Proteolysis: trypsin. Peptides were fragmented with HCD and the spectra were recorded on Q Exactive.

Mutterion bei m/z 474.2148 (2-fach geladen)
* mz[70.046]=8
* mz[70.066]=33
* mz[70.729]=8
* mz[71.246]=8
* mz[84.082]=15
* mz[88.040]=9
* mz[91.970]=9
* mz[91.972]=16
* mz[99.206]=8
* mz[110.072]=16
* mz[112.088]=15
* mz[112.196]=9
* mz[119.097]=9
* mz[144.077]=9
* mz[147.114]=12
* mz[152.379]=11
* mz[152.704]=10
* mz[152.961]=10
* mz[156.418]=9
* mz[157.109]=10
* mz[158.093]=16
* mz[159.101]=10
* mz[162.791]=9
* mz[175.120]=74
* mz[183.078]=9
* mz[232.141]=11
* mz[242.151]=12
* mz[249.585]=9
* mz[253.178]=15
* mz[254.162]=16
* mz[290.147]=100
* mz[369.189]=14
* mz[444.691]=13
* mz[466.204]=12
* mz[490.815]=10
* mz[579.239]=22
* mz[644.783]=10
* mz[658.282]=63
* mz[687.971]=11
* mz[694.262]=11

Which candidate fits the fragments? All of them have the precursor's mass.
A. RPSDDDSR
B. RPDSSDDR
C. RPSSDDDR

B
Ion types: b and y; matched: 3 for A, 7 for B and 5 for C.

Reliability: highly likely, 90%
Annotation: [(175.120, "y1"), (290.147, "y2"), (579.239, "y5"), (694.262, "y6"), (254.162, "b2"), (369.189, "b3"), (658.282, "b6"), (157.109, "y1-H2O"), (158.093, "y1-NH3"), (70.066, "imm(P)"), (88.040, "imm(D)"), (112.088, "imm(R-NH3)")]